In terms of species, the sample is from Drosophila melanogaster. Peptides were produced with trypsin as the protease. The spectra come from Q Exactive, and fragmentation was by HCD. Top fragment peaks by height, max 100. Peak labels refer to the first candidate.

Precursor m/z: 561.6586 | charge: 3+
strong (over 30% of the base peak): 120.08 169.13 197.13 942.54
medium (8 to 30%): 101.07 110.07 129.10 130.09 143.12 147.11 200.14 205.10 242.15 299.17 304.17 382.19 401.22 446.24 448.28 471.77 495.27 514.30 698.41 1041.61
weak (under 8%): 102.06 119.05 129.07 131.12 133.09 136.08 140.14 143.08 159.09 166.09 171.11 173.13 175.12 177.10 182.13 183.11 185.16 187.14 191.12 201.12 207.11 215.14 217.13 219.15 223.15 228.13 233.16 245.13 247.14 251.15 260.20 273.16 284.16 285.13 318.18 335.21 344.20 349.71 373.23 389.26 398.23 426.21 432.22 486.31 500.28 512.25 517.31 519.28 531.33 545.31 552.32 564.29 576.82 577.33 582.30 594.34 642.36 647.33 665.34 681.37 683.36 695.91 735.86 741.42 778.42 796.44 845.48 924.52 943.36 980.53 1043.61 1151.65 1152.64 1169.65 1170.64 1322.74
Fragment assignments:
147.11 → y1
260.20 → y2
448.28 → y4
698.41 → y6
349.71 → y6 2+
845.48 → y7
942.54 → y8
471.77 → y8 2+
1041.61 → y9
1169.65 → y10
197.13 → b2
344.20 → b3
401.22 → b4
514.30 → b5
642.36 → b6
741.42 → b7
129.10 → y1-H2O
130.09 → y1-NH3
924.52 → y8-H2O
1151.65 → y10-H2O
1152.64 → y10-NH3
576.82 → y10-NH3 2+
169.13 → a2
373.23 → a4
486.31 → a5
143.12 → int(GI-CO)
171.11 → int(GI)
173.13 → int(IS-CO)
177.10 → int(FG-CO)
183.11 → int(IS-H2O)
187.14 → int(TI-CO)
200.14 → int(QV-CO)
201.12 → int(IS)
205.10 → int(FG)
215.14 → int(TI)
217.13 → int(PF-CO)
219.15 → int(VF-CO)
223.15 → int(HI-CO)
228.13 → int(QV)
242.15 → int(IQ)
245.13 → int(PF)
247.14 → int(VF)
251.15 → int(HI)
285.13 → int(FH)
299.17 → int(GIQ)
304.17 → int(VFG)
318.18 → int(FGI)
382.19 → int(PFH)
446.24 → int(FGIQ)
495.27 → int(PFHI)
582.30 → int(PFHIS)
101.07 → immonium Q
110.07 → immonium H
120.08 → immonium F
Candidate sequences: {"PVFGIQVPFHISTIK": "very strong"}
Modifications: none; Chemical formula: C82H127N19O19; Calculated mass: 1681.9556 Da; Precursor error: -0.9 ppm; Cleavages seen: 11 of 14; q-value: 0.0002; Source protein: FACT complex subunit spt16 (dre4, Q8IRG6); Protein positions: 547-561; Organism: Drosophila melanogaster; Cleavage: one end was not made by the enzyme